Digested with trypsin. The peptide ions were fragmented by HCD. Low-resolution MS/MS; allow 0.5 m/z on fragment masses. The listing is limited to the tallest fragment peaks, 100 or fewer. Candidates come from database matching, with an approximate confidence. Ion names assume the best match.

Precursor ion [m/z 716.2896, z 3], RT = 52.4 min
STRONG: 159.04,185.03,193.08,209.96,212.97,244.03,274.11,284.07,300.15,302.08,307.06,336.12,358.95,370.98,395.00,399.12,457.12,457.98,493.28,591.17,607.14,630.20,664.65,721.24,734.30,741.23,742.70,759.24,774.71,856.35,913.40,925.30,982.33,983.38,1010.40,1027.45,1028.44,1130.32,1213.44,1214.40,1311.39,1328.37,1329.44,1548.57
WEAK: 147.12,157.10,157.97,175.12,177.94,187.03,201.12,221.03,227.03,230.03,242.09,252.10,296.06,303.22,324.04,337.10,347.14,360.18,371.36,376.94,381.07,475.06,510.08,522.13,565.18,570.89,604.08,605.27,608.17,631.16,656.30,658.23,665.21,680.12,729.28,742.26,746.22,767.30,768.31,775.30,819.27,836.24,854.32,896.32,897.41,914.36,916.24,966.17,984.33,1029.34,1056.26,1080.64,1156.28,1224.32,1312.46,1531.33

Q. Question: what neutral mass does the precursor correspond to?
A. 2145.847 Da; that is (m/z − 1.00728) times 3.

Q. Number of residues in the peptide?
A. Its length is 18 residues.

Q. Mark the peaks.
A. 147.12 is y1 +K, 307.06 is y2 +C[Carbamidomethyl], 493.28 is y3 +W, 630.20 is y4 +H, 759.24 is y5 +E, 856.35 is y6 +P, 913.40 is y7 +G, 457.12 is y7^2+, 1027.45 is y8 +N, 1213.44 is y10 +GE, 607.14 is y10^2+, 1328.37 is y11 +D, 664.65 is y11^2+, 746.22 is y12^2+ +Y, 1548.57 is y13 +G, 774.71 is y13^2+, 925.30 is y15^2+ +DW, 201.12 is b2 +[Acetyl]-AS, 819.27 is b7, 741.23 is y5-18, 896.32 is y7-17, 1010.40 is y8-17, 916.24 is b8-18, 159.04 is immonium W, 631.16 is y4 iso1, 914.36 is y7 iso1, 1214.40 is y10 iso1, 1329.44 is y11 iso1

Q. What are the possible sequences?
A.
- [Acetyl]-ASPDWGYDGENGPEHWC[Carbamidomethyl]K, probability 99%

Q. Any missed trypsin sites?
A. Count: 0.

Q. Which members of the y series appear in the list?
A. y1, y2, y3, y4, y5, y6, y7, y8, y10, y11, y12, y13 and y15.

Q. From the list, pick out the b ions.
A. b2 and b7.

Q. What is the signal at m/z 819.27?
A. The ion b7 accounts for m/z 819.27: the first 7 residues (ASPDWGY), charge 1+.